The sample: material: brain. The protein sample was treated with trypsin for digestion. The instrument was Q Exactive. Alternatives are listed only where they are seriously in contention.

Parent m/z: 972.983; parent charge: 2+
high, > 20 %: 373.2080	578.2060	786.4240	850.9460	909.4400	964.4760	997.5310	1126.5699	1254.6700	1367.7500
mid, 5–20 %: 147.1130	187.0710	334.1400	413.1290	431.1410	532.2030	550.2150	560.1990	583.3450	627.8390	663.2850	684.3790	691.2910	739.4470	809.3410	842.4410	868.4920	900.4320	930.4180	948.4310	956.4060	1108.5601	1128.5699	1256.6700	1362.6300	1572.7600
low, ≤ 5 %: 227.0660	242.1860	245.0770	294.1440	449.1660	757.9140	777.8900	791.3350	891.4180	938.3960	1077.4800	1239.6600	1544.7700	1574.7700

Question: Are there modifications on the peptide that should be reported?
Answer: No.

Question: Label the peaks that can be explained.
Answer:
  147.1130 y1+
  187.0710 internal EG
  227.0660 b2-H2O+
  242.1860 internal IK
  245.0770 b2+
  334.1400 internal EGF
  373.2080 y3+
  413.1290 b4-H2O+
  431.1410 b4+
  449.1660 internal DEGF
  550.2150 a5+
  560.1990 b5-H2O+
  578.2060 b5+
  583.3450 y5+
  627.8390 y10++
  684.3790 y11++
  691.2910 b6+
  739.4470 y6+
  757.9140 y12++
  786.4240 y13++
  842.4410 y14-NH3++
  850.9460 y14++
  868.4920 y7+
  891.4180 b15-NH3++
  930.4180 b8-H2O+
  948.4310 b8+
  964.4760 precursor-NH3++
  997.5310 y8+
  1077.4800 b9+
  1108.5601 y9-H2O+
  1126.5699 y9+
  1254.6700 y10+
  1367.7500 y11+
  1572.7600 b13+

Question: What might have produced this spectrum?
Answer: EDEGFIKEEERPLPEK (0.99)

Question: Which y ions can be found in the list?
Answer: y1, y3, y5, y6, y7, y8, y9, y10, y11, y12, y13 and y14.

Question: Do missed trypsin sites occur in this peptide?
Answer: Total missed: 1 (after K7).

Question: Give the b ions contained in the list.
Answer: b2, b4, b5, b6, b8, b9 and b13.

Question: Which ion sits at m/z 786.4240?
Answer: What appears at m/z 786.4240 is y13++, namely the last 13 residues (GFIKEEERPLPEK), charge 2+.